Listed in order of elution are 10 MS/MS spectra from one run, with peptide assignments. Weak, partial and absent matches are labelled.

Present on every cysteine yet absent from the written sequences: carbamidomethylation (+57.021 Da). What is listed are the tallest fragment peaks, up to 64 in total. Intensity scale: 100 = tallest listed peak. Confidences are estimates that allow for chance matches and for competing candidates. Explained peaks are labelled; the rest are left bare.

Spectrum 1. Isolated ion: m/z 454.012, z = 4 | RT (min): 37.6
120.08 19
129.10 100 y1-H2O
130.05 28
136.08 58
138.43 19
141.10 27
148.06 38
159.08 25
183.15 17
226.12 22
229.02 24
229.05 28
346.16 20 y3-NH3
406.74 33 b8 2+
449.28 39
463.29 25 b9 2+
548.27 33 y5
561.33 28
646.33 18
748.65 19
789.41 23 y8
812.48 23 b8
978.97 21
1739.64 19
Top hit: KVVARSGNIVAGIANESK [60%]

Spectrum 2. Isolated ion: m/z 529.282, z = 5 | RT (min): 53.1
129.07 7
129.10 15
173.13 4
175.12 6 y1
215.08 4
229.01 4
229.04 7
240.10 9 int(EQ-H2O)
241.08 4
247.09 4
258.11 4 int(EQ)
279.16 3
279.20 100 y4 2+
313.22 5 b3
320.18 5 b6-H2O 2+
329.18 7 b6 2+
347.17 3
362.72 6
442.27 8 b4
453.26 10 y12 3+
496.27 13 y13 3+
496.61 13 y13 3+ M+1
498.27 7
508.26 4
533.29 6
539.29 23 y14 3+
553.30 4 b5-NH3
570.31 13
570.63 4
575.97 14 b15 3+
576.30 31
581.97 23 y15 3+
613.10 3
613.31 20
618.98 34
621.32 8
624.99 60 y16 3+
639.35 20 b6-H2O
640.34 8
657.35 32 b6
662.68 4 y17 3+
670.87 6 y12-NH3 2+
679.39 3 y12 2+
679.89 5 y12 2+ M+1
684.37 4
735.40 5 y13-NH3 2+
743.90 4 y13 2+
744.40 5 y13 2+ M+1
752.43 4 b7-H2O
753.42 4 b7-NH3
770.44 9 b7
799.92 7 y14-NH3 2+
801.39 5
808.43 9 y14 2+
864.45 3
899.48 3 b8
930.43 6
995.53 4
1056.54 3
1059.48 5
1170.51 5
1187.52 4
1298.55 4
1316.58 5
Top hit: KAIEQSIEQEEGLNRSSADLRIR [99%]

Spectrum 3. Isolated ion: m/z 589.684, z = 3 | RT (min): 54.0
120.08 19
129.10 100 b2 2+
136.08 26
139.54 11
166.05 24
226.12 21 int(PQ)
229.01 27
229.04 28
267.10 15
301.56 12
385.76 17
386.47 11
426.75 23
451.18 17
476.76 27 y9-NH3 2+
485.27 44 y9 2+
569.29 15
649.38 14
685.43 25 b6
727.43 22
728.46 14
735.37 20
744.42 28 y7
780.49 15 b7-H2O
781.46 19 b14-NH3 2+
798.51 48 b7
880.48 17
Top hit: KKLVESLPQEIKANVA [90%]

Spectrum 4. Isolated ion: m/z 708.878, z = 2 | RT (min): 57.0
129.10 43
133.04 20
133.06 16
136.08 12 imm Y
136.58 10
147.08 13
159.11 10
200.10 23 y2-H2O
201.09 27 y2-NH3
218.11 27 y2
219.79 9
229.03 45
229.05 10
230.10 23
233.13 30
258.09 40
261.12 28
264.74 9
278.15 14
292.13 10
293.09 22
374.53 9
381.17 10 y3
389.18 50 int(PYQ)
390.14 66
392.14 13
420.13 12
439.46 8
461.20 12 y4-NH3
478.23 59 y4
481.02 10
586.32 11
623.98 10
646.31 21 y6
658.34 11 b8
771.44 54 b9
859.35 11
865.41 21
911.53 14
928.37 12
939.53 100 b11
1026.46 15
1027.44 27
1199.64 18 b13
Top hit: KASISGGGLPAPYQA [90%]

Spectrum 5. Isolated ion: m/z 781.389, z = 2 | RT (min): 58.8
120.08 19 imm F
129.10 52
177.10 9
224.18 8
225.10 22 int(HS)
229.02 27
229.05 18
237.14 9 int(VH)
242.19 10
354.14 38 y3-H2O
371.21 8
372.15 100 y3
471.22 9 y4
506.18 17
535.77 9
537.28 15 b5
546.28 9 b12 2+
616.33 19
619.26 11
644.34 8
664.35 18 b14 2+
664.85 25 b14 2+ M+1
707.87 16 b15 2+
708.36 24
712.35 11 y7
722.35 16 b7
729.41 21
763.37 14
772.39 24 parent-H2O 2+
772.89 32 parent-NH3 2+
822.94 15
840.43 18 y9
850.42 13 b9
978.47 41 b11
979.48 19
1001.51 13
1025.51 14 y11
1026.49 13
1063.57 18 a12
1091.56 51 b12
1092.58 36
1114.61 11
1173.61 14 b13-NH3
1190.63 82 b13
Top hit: KGFGFGQGAGALVHSE [99%]

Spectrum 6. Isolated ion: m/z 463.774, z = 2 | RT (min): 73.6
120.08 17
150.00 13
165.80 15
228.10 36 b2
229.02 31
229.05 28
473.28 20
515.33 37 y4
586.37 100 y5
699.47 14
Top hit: [+42.0106]-ANIAVQRI [90%]

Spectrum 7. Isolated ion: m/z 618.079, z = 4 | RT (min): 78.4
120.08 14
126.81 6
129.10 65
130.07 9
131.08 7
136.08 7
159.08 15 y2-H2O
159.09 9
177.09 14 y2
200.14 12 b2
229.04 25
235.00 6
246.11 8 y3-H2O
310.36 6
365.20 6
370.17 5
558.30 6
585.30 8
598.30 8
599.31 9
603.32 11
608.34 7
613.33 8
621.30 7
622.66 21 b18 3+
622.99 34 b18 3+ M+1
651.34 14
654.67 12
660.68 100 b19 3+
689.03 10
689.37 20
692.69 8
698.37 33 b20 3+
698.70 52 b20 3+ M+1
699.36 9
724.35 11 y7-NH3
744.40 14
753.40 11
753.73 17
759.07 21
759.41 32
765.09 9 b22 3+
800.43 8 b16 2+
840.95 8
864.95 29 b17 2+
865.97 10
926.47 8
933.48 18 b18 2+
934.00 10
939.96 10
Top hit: KATTADGSSILDRAVIEHNLLSAS [90%]

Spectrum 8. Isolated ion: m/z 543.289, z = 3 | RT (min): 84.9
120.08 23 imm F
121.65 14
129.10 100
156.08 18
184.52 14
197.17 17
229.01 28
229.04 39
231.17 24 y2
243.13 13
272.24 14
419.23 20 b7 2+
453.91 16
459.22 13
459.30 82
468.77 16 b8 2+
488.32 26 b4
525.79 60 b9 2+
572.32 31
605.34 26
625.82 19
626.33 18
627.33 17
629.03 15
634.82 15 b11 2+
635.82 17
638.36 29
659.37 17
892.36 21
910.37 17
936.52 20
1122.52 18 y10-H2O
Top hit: KFLVPDHVNMSELV [90%]

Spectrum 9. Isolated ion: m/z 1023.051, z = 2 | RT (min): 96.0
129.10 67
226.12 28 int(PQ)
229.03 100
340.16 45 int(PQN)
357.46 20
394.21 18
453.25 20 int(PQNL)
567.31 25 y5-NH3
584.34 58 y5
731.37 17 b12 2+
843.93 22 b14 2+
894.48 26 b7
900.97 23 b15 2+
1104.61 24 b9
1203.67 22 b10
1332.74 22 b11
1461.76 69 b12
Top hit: KVFDEFKPLVEEPQNLI [90%]

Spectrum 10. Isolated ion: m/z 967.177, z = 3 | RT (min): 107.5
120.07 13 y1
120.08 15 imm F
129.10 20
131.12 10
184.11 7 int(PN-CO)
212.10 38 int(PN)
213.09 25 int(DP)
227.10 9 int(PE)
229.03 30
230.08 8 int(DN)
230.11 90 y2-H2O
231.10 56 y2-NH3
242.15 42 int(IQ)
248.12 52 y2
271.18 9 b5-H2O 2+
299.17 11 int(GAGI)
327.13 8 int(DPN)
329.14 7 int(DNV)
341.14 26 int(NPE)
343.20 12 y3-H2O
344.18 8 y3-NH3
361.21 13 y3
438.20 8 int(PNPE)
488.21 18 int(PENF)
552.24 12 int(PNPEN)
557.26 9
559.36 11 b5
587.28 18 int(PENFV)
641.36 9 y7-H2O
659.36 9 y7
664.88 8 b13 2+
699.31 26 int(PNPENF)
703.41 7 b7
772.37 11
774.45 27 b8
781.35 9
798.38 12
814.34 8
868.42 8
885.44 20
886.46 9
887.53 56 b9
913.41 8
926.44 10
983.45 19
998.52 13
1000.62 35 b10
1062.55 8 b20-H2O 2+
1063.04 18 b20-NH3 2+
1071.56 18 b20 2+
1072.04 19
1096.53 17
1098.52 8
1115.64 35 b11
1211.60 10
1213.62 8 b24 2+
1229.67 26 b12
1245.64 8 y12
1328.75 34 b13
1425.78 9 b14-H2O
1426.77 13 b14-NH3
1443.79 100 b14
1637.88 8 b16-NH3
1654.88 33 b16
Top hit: KLLGFGSALLDNVDPNPENFVGAGIIQT [99%]

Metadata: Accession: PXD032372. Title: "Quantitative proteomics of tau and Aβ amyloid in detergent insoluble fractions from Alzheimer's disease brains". The sample material stems from Homo sapiens. Experimental condition: material: frontal cortex; clinical group: Alzheimer's disease. enzyme=Lys-N. The instrument in this experiment was Orbitrap Eclipse; ions were fragmented by HCD.